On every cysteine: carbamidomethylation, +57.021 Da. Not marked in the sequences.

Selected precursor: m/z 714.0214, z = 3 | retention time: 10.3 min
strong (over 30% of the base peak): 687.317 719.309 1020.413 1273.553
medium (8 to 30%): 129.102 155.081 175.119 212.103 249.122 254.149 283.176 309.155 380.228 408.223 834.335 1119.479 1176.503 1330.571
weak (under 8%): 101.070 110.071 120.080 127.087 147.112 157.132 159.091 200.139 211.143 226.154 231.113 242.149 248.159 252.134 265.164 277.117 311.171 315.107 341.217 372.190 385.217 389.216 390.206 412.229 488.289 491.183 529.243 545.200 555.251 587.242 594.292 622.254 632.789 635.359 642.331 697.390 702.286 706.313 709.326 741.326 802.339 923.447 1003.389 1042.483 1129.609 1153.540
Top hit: EFLQVLEQTECQHLHTK 90%
Modifications: only the fixed ones
Molecular formula: C93H146N26O30S
Calculated mass: 2139.0419 Da
Mass error: +0.2 ppm
Share of listed intensity explained: 10%
Bond coverage: 7 of 16
Identified fragments:
mz,ion
101.070,Imm-Q
110.071,Imm-H
120.080,Imm-F
129.102,y1-H2O
147.112,y1
248.159,y2
249.122,a2
277.117,b2
372.190,b3-H2O
385.217,y3
632.789,y10-NH3^2
635.359,y5
923.447,y7
1153.540,y9

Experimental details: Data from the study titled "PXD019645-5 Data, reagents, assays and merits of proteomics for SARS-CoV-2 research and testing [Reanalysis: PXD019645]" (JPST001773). For digestion, trypsin was used. The mass spectrometer was Orbitrap Fusion Lumos.